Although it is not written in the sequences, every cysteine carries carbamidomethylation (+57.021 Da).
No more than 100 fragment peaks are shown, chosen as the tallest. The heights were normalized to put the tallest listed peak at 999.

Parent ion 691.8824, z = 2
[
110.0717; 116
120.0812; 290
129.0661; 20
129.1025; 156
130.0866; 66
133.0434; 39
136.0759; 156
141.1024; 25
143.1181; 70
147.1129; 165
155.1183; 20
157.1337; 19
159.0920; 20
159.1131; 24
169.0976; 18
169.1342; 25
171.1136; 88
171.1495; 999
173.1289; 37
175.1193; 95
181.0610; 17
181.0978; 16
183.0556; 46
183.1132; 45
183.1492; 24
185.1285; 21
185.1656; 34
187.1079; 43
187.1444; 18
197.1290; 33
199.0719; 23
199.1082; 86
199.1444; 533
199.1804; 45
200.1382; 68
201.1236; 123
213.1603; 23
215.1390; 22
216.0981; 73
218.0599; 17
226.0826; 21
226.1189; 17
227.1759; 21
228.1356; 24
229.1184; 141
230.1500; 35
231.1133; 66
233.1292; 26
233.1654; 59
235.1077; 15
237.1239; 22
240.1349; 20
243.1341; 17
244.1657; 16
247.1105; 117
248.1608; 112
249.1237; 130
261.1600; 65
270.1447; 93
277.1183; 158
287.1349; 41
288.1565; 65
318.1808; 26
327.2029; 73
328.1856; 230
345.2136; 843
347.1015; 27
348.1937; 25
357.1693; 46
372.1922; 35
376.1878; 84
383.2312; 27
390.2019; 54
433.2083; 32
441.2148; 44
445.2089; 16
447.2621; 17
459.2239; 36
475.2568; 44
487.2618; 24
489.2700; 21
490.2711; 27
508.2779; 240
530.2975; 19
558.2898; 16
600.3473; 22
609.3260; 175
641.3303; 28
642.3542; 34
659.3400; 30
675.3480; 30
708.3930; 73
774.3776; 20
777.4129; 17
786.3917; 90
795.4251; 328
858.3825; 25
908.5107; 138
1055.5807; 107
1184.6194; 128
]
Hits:
  VVEFLSVTYPTK (confidence 99%)
Mods: none; Calculated monoisotopic mass: 1381.7493 Da; Bonds covered: 11 of 11; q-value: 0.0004; Precursor neutral mass: 1381.750 Da; Order taken from the database: none
Peak identities:
120.0812: imm. F
129.1025: y1-H2O
130.0866: y1-NH3
136.0759: imm. Y
147.1129: y1
159.1131: int(SV-CO)
169.0976: int(SV-H2O)
171.1136: int(PT-CO)
171.1495: a2
173.1289: int(LS-CO)
181.0978: int(PT-H2O)
183.1132: int(LS-H2O)
187.1079: int(SV)
199.1082: int(PT)
199.1444: b2
201.1236: int(LS)
229.1184: int(VE)
230.1500: y2-H2O
233.1654: int(FL-CO)
248.1608: y2
249.1237: int(EF-CO)
261.1600: int(FL)
270.1447: int(SVT-H2O)
277.1183: int(EF)
288.1565: int(SVT)
327.2029: y3-H2O
328.1856: b3
345.2136: y3
348.1937: int(FLS)
372.1922: int(EFL-H2O)
376.1878: int(VEF)
390.2019: int(EFL)
447.2621: a4
475.2568: b4
489.2700: int(VEFL)
490.2711: y4-H2O
508.2779: y4
609.3260: y5
642.3542: y11^2
708.3930: y6
777.4129: y7-H2O
795.4251: y7
908.5107: y8
1055.5807: y9
1184.6194: y10

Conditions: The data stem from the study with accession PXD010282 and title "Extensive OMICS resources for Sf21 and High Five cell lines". Organisms in this study: Spodoptera frugiperda and Trichoplusia ni. Recorded for this sample: strain: Sf21; material: cells; extract: tryptic peptides, high pH reversed-phase prefractionated; method: MaxQuant Andromeda peak list, HCD FTMS. The digest was prepared with trypsin. The peak lists were processed by MaxQuant, which moves fragments of known charge to their 1+ m/z.